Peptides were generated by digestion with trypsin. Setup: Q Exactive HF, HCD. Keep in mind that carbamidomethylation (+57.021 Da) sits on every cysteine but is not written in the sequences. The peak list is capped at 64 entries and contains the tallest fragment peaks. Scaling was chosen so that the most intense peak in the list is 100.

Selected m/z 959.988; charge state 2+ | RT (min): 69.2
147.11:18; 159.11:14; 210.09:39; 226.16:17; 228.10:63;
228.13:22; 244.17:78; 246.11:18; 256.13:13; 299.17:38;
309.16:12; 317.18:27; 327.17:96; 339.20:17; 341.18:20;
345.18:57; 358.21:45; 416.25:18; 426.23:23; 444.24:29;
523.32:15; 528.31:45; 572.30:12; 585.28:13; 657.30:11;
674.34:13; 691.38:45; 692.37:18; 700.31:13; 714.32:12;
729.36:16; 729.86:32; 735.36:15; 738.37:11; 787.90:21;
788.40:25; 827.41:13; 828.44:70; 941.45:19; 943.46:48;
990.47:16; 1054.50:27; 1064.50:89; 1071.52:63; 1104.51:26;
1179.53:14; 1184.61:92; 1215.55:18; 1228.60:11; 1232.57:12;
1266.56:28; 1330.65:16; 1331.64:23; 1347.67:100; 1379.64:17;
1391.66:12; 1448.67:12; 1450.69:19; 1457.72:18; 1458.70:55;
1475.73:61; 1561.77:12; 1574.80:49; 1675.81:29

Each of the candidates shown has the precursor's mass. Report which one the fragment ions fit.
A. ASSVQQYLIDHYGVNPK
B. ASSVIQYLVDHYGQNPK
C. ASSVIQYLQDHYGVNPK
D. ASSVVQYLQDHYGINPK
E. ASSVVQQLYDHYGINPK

The answer is D, ASSVVQYLQDHYGINPK. Count the b and y ions that match: 9 for A, 9 for B, 9 for C, 25 for D and 22 for E.

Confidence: 0.99
Matched peaks: 147.11 y1 +K; 244.17 y2 +P; 358.21 y3 +N; 528.31 y5 +GI; 691.38 y6 +Y; 828.44 y7 +H; 943.46 y8 +D; 1071.52 y9 +Q; 1184.61 y10 +L; 1347.67 y11 +Y; 674.34 y11^2; 1475.73 y12 +Q; 738.37 y12^2; 1574.80 y13 +V; 787.90 y13^2; 246.11 b3 +ASS; 345.18 b4 +V; 444.24 b5 +V; 572.30 b6 +Q; 735.36 b7 +Y; 1228.60 b11; 1391.66 b12 +Y; 1448.67 b13 +G; 1561.77 b14 +I; 1675.81 b15 +N; 226.16 y2-H2O; 341.18 y3-NH3; 1054.50 y9-NH3; 1330.65 y11-NH3; 1457.72 y12-H2O; 1458.70 y12-NH3; 729.36 y12-H2O^2; 729.86 y12-NH3^2; 228.10 b3-H2O; 327.17 b4-H2O; 426.23 b5-H2O; 317.18 a4; 416.25 a5; 228.13 internal-VQ; 788.40 y13^2 13C